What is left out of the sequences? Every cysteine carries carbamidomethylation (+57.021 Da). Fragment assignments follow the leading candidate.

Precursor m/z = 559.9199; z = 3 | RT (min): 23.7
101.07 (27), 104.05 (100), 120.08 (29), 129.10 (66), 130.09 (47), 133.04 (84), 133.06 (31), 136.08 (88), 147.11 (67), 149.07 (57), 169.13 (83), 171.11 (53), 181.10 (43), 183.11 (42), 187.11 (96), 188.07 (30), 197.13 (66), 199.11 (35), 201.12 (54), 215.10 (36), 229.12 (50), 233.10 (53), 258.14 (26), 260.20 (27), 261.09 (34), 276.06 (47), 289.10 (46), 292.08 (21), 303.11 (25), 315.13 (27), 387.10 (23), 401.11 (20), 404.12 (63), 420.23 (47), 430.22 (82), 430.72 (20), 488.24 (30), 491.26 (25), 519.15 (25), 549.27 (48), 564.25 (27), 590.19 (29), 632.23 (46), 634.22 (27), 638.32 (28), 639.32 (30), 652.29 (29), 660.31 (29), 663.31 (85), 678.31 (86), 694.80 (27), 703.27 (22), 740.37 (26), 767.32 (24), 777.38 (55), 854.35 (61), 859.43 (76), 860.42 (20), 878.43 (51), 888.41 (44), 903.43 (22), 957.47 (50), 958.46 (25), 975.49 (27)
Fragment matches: 147.11 -> y1 +K | 260.20 -> y2 +I | 420.23 -> y3 +C | 549.27 -> y4 +E | 678.31 -> y5 +E | 777.38 -> y6 +V | 878.43 -> y7 +T | 975.49 -> y8 +P | 488.24 -> y8++ | 229.12 -> b2 +ID | 632.23 -> b5 +CQD | 703.27 -> b6 +A | 129.10 -> y1-H2O | 130.09 -> y1-NH3 | 860.42 -> y7-H2O | 430.72 -> y7-H2O++ | 957.47 -> y8-H2O | 958.46 -> y8-NH3 | 201.12 -> a2 | 315.13 -> internal QDA | 404.12 -> internal DCQ | 519.15 -> internal DCQD | 101.07 -> imm(Q) | 133.04 -> imm(C(cam))
Best candidate: IDCQDAPTVEECIK (confidence 0.99)
Calculated monoisotopic mass: 1676.7386 Da | Error: -0.4 ppm | Backbone bonds with an ion: 10 of 13 | Order not fixed by the main ion series: I1-D2, C3-D5

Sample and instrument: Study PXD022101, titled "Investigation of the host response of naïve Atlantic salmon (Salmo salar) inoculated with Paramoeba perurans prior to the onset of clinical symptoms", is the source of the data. The sample under study is from Salmo salar. Conditions of this sample: material: blood serum. Proteolysis: trypsin. Instrument used: Q Exactive. Fragmentation used: HCD.